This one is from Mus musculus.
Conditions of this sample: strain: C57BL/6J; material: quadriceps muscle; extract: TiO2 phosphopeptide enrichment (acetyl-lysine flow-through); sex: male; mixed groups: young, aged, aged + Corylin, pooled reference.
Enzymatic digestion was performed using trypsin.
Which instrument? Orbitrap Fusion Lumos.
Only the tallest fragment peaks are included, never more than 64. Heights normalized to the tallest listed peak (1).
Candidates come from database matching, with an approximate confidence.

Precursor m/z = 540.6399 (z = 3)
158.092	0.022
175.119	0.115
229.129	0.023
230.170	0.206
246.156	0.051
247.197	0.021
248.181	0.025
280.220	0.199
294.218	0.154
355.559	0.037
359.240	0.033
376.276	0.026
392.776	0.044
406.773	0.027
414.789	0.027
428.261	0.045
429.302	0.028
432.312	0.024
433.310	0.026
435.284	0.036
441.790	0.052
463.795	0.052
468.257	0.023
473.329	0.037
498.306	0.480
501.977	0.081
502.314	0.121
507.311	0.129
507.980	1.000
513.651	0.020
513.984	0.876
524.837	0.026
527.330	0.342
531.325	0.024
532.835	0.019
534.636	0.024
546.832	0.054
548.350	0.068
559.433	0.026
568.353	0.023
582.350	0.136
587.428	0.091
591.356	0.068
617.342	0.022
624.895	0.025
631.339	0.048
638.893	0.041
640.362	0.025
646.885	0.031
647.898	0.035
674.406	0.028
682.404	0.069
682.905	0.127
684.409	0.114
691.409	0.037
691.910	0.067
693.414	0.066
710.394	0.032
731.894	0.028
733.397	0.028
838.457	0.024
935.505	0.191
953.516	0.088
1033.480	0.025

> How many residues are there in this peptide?
A total of 12 residues.

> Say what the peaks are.
175.119 [y1+ +R], 246.156 [y2+ +A], 359.240 [y3+ +L], 527.330 [y5+ +PA], 1033.480 [y11+], 587.428 [b1+ +[+229.1629]-K[+229.1629]], 294.218 [b1++], 406.773 [b4++ +PGA], 435.284 [b5++ +G], 463.795 [b6++ +G], 631.339 [b9++ +S[+79.9663]PA], 158.092 [y1-NH3+], 229.129 [y2-NH3+], 710.394 [y8-H3PO4+], 838.457 [y10-H3PO4+], 935.505 [y11-H3PO4+], 468.257 [y11-H3PO4++], 498.306 [b7-H3PO4++], 546.832 [b8-H3PO4++], 582.350 [b9-H3PO4++], 638.893 [b10-H3PO4++], 674.406 [b11-H3PO4++], 559.433 [a1+], 507.980 [parent-H3PO4+++], 534.636 [parent-H2O+++], 230.170 [tag ion]

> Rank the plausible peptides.
[+229.1629]-K[+229.1629]PGAGGS[+79.9663]PALAR
Match confidence: 99%

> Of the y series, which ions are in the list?
y1, y2, y3, y5 and y11.

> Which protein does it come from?
MAP7 domain-containing protein 1 (Map7d1, A2AJI0), residues 395 to 406.